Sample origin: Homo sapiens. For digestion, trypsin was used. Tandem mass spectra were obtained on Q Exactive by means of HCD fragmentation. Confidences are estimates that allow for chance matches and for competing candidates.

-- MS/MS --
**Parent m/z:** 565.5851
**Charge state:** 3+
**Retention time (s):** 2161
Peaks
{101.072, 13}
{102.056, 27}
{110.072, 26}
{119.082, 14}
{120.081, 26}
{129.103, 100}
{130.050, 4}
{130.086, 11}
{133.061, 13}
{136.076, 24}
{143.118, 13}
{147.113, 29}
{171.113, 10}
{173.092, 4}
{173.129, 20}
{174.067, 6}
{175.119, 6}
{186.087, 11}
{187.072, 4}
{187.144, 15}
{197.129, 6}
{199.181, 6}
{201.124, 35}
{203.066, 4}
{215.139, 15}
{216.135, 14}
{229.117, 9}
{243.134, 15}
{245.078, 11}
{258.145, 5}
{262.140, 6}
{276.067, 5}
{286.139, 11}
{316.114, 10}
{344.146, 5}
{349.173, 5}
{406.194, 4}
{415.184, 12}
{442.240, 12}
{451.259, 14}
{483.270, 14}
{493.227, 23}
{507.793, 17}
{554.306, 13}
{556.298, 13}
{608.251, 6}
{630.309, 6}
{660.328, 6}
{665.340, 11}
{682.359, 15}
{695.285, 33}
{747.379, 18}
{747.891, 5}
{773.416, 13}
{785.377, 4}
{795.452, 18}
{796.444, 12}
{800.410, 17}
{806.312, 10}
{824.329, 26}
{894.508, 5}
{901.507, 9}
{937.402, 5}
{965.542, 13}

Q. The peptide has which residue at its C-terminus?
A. Lysine [K].

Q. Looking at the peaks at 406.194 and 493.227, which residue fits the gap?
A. A difference of 87.033 is observed; it matches serine (S), residue mass 87.032.

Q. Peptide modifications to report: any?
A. The answer is no.

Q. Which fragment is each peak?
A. y1 at 147.113, y2 at 262.140, y3 at 349.173, y4 at 406.194, y5 at 493.227, y6 at 608.251, y7 at 695.285, y8 at 824.329, b3 at 286.139, y1-H2O at 129.103, y1-NH3 at 130.086, y8-H2O at 806.312, a3 at 258.145, imm. E at 102.056

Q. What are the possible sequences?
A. DGLTNAGELESDSGSDK [99%]
Likely interfering peptide: SKVDEAVAVLQAHQAK, charge 3, m/z 565.32; its peaks: b2 at 216.135, y4 at 483.270, y5 at 554.306, b6 at 630.309, y7 at 795.452